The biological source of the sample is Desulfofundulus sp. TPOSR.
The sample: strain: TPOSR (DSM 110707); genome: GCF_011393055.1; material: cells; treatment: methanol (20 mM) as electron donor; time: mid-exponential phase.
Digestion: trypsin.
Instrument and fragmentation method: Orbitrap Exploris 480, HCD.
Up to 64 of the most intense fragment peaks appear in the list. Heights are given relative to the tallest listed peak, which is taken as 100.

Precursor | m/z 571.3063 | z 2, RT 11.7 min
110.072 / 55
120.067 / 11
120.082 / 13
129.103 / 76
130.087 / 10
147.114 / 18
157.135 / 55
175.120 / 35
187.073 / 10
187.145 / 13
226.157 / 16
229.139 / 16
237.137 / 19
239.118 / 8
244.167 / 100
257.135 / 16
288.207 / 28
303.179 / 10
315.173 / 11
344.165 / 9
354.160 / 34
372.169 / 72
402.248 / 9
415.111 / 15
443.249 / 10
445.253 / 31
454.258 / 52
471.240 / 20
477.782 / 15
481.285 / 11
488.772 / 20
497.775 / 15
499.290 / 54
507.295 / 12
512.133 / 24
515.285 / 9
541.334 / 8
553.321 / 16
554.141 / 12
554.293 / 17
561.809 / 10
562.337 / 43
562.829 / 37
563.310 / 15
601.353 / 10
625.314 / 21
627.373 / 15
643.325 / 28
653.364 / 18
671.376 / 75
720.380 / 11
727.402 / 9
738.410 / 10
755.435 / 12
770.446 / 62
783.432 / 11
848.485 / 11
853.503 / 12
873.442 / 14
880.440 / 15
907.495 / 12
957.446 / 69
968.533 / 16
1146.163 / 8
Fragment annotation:
147.114	y1
244.167	y2
499.290	y5
671.376	y7
770.446	y8
454.258	y9^2
497.775	y10^2
372.169	b3
471.240	b4
643.325	b6
129.103	y1-H2O
130.087	y1-NH3
226.157	y2-H2O
481.285	y5-H2O
653.364	y7-H2O
445.253	y9-H2O^2
488.772	y10-H2O^2
354.160	b3-H2O
625.314	b6-H2O
880.440	b9-H2O
237.137	int(HV)
110.072	Imm-H
120.082	Imm-F
Peptide candidates:
* FSHVTAPGTPK [0.99]
Modifications: none; Chemical formula: C52H80N14O15; Calculated mass: 1140.5928 Da; Error: +4.6 ppm; Explained intensity: 55%; Bond coverage: 7 of 10; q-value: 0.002; Residues whose order the peaks leave open: T5-A6, P7-T9